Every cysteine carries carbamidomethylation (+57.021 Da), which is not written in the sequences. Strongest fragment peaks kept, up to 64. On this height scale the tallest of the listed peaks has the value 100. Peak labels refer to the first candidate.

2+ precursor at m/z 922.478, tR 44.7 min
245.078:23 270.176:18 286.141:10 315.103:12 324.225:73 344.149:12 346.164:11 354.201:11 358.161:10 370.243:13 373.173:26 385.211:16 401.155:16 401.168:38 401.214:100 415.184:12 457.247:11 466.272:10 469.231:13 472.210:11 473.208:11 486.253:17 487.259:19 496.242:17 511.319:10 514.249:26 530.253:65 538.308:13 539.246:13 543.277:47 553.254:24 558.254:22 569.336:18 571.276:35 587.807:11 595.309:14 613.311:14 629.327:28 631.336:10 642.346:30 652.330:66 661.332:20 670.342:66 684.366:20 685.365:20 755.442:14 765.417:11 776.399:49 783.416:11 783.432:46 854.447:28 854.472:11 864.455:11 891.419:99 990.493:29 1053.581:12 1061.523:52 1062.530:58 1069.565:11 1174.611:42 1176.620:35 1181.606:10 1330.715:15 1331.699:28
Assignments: 401.214 -> y3 | 530.253 -> y4 | 629.327 -> y5 | 776.399 -> y6 | 891.419 -> y7 | 990.493 -> y8 | 1061.523 -> y9 | 1174.611 -> y10 | 587.807 -> y10++ | 1330.715 -> y12 | 270.176 -> b3 | 385.211 -> b4 | 514.249 -> b5 | 571.276 -> b6 | 670.342 -> b7 | 783.432 -> b8 | 854.472 -> b9 | 496.242 -> b5-H2O | 553.254 -> b6-H2O | 652.330 -> b7-H2O | 765.417 -> b8-H2O | 543.277 -> a6 | 642.346 -> a7 | 245.078 -> int DE | 286.141 -> int EGV | 344.149 -> int VDE | 401.168 -> int VDEG | 1062.530 -> y9 M+1
Leading candidate: GLVDEGVLAVDFVEPER (confidence 0.99)
Cleavages seen: 12 of 16; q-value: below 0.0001; Organism: Caulobacter vibrioides; Measured neutral mass: 1842.941 Da; Residues whose order the peaks leave open: G1-V3, P15-R17

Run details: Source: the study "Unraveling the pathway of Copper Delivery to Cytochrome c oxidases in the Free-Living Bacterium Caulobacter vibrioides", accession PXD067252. Sample organism: Caulobacter vibrioides NA1000. The sample: strain: NA1000; material: whole cells. The protease used was trypsin. Spectra were acquired on timsTOF Pro.